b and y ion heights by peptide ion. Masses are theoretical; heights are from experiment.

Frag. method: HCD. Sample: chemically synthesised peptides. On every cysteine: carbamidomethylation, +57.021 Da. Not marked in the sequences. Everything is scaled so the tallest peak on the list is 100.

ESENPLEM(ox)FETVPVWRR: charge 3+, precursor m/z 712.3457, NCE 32
175.12	29	y1
217.08	7	b2
346.12	4	b3
357.21	13	y5^2
457.27	4	y7^2
521.79	8	y8^2
595.33	18	y9^2
668.85	21	y10^2
713.42	6	y5
733.37	46	y11^2
789.91	21	y12^2
838.43	100	y13^2
895.46	22	y14^2
959.98	11	y15^2
1003.49	8	y16^2

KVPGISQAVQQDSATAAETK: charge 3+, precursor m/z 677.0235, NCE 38
147.11	58	y1
228.17	29	b2
248.16	100	y2
325.22	9	b3
377.20	31	y3
382.24	9	b4
391.23	12	b8^2
448.24	73	y4
495.33	27	b5
519.28	60	y5
620.33	75	y6
691.36	41	y7
710.42	35	b7
778.39	57	y8
781.46	65	b8
880.53	26	b9
893.42	65	y9
1021.48	30	y10
1149.54	11	y11

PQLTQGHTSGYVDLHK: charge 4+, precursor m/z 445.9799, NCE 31
142.59	1	y2^2
147.11	13	y1
199.13	19	y3^2
226.12	47	b2
256.64	8	y4^2
284.17	41	y2
306.18	13	y5^2
339.20	13	b3
381.70	8	b7^2
397.26	27	y3
416.22	2	y7^2
432.22	14	b8^2
440.25	1	b4
459.74	4	y8^2
475.74	12	b9^2
481.57	2	y13^3
504.25	70	b10^2
510.26	2	y9^2
512.28	100	y4
519.27	4	y14^3
578.79	4	y10^2
585.78	18	b11^2
607.30	6	y11^2
611.35	29	y5
625.33	2	b6
635.31	3	b12^2
671.33	3	y12^2
692.83	5	b13^2
721.85	9	y13^2
762.39	3	b7
774.41	3	y6
831.44	5	y7
918.47	7	y8
1007.49	4	b10
1019.52	4	y9

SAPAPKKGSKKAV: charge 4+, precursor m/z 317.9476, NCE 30
118.09	16	y1
159.08	37	b2
189.12	16	y2
295.19	4	y6^2
314.87	6	y9^3
317.22	15	y3
338.55	2	y10^3
359.23	6	y7^2
370.90	47	y11^3
423.28	23	y8^2
445.31	5	y4
471.81	100	y9^2
507.33	51	y10^2
555.85	7	y11^2
589.37	23	y6
717.46	41	y7
845.56	14	y8
942.61	4	y9

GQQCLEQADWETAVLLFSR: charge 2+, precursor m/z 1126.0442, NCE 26
175.12	10	y1
186.09	12	b2
262.15	48	y2
314.15	15	b3
409.22	84	y3
474.18	18	b4
522.30	66	y4
587.26	29	b5
635.39	100	y5
716.30	34	b6
734.46	33	y6
805.49	23	y7
844.36	24	b7
906.54	36	y8
915.40	36	b8
969.47	10	y16^2
1030.43	19	b9
1033.50	26	y17^2
1035.58	40	y9
1097.53	2	y18^2
1216.51	13	b10
1221.66	36	y10
1336.69	70	y11
1345.55	10	b11
1407.73	59	y12
1446.60	4	b12
1517.63	7	b13
1535.79	36	y13
1616.70	11	b14
1664.83	21	y14
1729.79	6	b15
1777.91	5	y15
1842.87	6	b16
1937.94	2	y16

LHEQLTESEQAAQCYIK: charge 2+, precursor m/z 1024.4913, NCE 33
147.11	9	y1
251.15	100	b2
260.20	9	y2
380.19	54	b3
423.26	8	y3
508.25	33	b4
583.29	22	y4
598.28	3	b10^2
621.34	25	b5
633.80	3	b11^2
669.32	2	b12^2
711.35	13	y5
722.38	6	b6
733.35	2	b13^2
782.39	16	y6
813.36	3	b14^2
851.43	10	b7
853.42	17	y7
938.46	3	b8
951.44	2	b16^2
967.95	13	y16^2
981.48	9	y8
1067.50	5	b9
1110.52	8	y9
1195.56	6	b10
1197.56	22	y10
1266.60	6	b11
1326.60	13	y11
1337.63	7	b12
1427.65	28	y12
1465.69	2	b13
1540.73	12	y13
1625.72	3	b14
1668.79	9	y14
1788.79	2	b15
1797.83	12	y15

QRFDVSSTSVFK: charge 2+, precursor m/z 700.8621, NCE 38
147.11	100	y1
294.18	76	y2
547.26	47	b4
646.33	21	b5
733.36	24	b6
921.44	16	b8
1008.47	54	b9
1107.54	23	b10

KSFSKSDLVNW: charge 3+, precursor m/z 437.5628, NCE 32
205.10	100	y1
216.13	65	b2
319.14	13	y2
333.18	5	b6^2
363.20	10	b3
390.70	25	b7^2
447.24	25	b8^2
450.23	15	b4
496.77	5	b9^2
531.29	26	y4
578.33	19	b5
665.36	10	b6
780.39	20	b7
893.47	25	b8
992.54	7	b9

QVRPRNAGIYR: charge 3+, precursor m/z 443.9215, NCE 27
175.12	38	y1
228.13	5	b2
319.20	32	b5^2
338.18	31	y2
376.22	16	b6^2
384.24	9	b3
425.24	7	y7^2
440.25	13	b8^2
451.27	16	y3
473.76	100	y8^2
496.79	51	b9^2
508.29	52	y4
551.82	7	y9^2
578.32	73	b10^2
579.32	38	y5
693.37	28	y6

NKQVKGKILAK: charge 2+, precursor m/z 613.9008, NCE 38
147.11	100	y1
218.15	47	y2
243.15	33	b2
331.23	21	y3
371.20	33	b3
444.32	8	y4
448.79	2	b8^2
470.27	12	b4
505.33	5	b9^2
572.41	4	y5
629.43	24	y6
757.53	24	y7
856.60	23	y8
896.57	8	b8
984.66	16	y9
1009.65	3	b9

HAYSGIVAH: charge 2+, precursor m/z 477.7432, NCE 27
156.08	100	y1
209.10	11	b2
227.11	8	y2
326.18	3	y3
459.20	4	b4
583.32	3	y6
629.30	4	b6
728.37	7	b7
746.38	9	y7
799.41	21	b8
817.42	8	y8

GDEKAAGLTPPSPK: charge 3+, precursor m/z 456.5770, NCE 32
147.11	6	y1
173.06	4	b2
214.63	1	y4^2
244.17	23	y2
263.16	30	y5^2
302.10	1	b3
313.68	3	y6^2
331.20	9	y3
422.21	5	b9^2
428.25	32	y4
430.19	2	b4
501.23	5	b5
525.30	100	y5
572.27	5	b6
626.35	14	y6
629.29	26	b7
742.37	23	b8
796.46	1	y8
843.42	3	b9
938.53	1	y10

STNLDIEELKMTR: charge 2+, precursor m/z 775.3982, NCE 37
175.12	59	y1
189.09	21	b2
276.17	16	y2
303.13	24	b3
407.21	25	y3
510.28	9	y8^2
535.30	14	y4
567.79	9	y9^2
648.39	35	y5
777.43	45	y6
906.47	68	y7
1019.56	53	y8
1134.58	100	y9
1247.67	22	y10
1361.71	17	y11